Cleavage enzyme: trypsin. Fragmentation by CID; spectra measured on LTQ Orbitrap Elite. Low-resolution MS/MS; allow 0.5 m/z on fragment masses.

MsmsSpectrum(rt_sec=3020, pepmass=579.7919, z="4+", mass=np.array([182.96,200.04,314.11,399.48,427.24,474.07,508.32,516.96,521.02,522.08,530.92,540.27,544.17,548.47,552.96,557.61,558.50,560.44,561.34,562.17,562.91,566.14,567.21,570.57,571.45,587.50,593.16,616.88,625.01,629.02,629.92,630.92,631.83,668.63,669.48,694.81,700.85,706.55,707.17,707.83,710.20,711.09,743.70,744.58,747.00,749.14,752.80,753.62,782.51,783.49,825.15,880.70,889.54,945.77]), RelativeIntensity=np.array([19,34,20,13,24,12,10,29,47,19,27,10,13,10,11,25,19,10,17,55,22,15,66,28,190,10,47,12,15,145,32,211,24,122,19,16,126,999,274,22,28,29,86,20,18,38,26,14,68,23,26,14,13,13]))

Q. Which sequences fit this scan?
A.
#1 AQNLIKDNYSELENHEIASK | secure, 99%

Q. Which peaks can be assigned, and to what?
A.
200.04	b2
314.11	b3
427.24	b4
521.02	y9^2
530.92	b9^2
593.16	y15^3
629.02	y11^2
630.92	y16^3
668.63	y17^3 or b6
706.55	y18^3
710.20	y12^2
825.15	y14^2

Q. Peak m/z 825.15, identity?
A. What appears at m/z 825.15 is y14^2, namely the last 14 residues (DNYSELENHEIASK), charge 2+.

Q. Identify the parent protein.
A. SPOR domain-containing protein (KRM00_003482, A0AAN6A7H7), residues 357 to 376 (not unique: other genes encoding it, 6).